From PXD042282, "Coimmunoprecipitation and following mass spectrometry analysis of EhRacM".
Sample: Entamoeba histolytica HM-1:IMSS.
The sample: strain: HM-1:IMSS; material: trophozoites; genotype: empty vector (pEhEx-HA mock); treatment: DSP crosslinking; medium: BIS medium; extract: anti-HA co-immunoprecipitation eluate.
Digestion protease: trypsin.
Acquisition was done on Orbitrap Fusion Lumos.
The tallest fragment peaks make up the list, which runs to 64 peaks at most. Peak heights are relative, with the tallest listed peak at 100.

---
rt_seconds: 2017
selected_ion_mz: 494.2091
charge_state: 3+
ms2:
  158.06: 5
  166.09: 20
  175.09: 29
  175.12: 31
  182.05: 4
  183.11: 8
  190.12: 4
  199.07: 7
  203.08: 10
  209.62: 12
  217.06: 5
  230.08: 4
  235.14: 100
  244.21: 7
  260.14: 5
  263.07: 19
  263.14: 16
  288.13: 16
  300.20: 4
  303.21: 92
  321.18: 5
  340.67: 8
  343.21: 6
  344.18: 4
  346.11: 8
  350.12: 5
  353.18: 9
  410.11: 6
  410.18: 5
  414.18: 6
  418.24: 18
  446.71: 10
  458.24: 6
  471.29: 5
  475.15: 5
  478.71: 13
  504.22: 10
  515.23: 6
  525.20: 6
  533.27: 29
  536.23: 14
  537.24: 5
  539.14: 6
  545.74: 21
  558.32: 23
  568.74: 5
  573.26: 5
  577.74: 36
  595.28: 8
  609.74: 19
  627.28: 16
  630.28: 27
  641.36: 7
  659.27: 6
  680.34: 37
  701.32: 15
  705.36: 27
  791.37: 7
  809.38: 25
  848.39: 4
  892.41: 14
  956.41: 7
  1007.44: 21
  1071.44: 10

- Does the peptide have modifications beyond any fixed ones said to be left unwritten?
  Yes, oxidation on M3 and oxidation on M5.

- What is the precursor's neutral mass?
  Subtract 1.00728 from the m/z and multiply the result by 3: 1479.605 Da.

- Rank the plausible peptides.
  YVM[Oxidation]DM[Oxidation]EFDDKR (almost certain)

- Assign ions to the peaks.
  175.12: y1; 303.21: y2; 418.24: y3; 209.62: y3²⁺; 533.27: y4; 680.34: y5; 340.67: y5²⁺; 809.38: y6; 956.41: y7; 478.71: y7²⁺; 1071.44: y8; 536.23: y8²⁺; 609.74: y9²⁺; 659.27: y10²⁺; 263.14: b2; 410.18: b3; 525.20: b4; 791.37: y6-H2O; 892.41: y7-CH4SO; 446.71: y7-CH4SO²⁺; 1007.44: y8-CH4SO; 504.22: y8-CH4SO²⁺; 577.74: y9-CH4SO²⁺; 627.28: y10-CH4SO²⁺; 235.14: a2; 263.07: internal M[Oxidation]D; 410.11: internal M[Oxidation]DM[Oxidation]; 539.14: internal M[Oxidation]DM[Oxidation]E

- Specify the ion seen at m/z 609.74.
  The ion observed at m/z 609.74 is y9²⁺. It represents the last 9 residues (MDMEFDDKR), charge 2+.

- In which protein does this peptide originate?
  Galactose/N-acetyl-D-galactosamine lectin light subunit 1 (lgl1, Q03077), residues 103 to 113; it is shared, with other genes numbering 5.